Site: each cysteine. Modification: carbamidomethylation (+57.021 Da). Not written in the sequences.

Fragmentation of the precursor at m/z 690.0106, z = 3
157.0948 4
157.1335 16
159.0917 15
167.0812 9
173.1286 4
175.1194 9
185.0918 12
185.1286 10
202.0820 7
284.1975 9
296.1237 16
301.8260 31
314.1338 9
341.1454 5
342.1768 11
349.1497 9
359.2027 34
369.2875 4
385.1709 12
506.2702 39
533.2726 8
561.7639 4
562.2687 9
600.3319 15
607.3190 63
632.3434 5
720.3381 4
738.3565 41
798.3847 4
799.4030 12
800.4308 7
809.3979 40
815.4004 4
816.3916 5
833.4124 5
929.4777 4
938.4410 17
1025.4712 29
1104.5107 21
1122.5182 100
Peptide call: ALSNFVNSLPSEAMTFPSR (99%)
Modified residues: none; Monoisotopic mass: 2067.0095 Da; Matched intensity: 82%; Bonds covered: 13 of 18; From protein: Presequence protease, mitochondrial (SMACR_03968, A0A8S9A362); Measured neutral mass: 2067.010 Da; Residues the ladder does not order: A1-L2, S3-F5, N7-S8, P17-S18
Matched peaks:
157.0948 4 none
157.1335 16 a2
159.0917 15 none
167.0812 9 int. PS-H2O
173.1286 4 none
175.1194 9 y1
185.0918 12 int. PS
185.1286 10 b2
202.0820 7 int. SN
284.1975 9 none
296.1237 16 int. PSE-H2O
301.8260 31 none
314.1338 9 int. PSE
341.1454 5 none
342.1768 11 y3-NH3
349.1497 9 int. SNF
359.2027 34 y3
369.2875 4 none
385.1709 12 int. PSEA
506.2702 39 y4
533.2726 8 b5
561.7639 4 y10²⁺
562.2687 9 none
600.3319 15 none
607.3190 63 y5
632.3434 5 b6
720.3381 4 y6-H2O
738.3565 41 y6
798.3847 4 none
799.4030 12 none
800.4308 7 none
809.3979 40 y7
815.4004 4 b8-H2O
816.3916 5 b8-NH3
833.4124 5 b8
929.4777 4 b9-NH3
938.4410 17 y8
1025.4712 29 y9
1104.5107 21 y10-H2O
1122.5182 100 y10

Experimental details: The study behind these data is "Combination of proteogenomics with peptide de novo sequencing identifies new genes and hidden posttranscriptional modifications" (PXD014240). The biological material was derived from Sordaria macrospora. Digest: trypsin.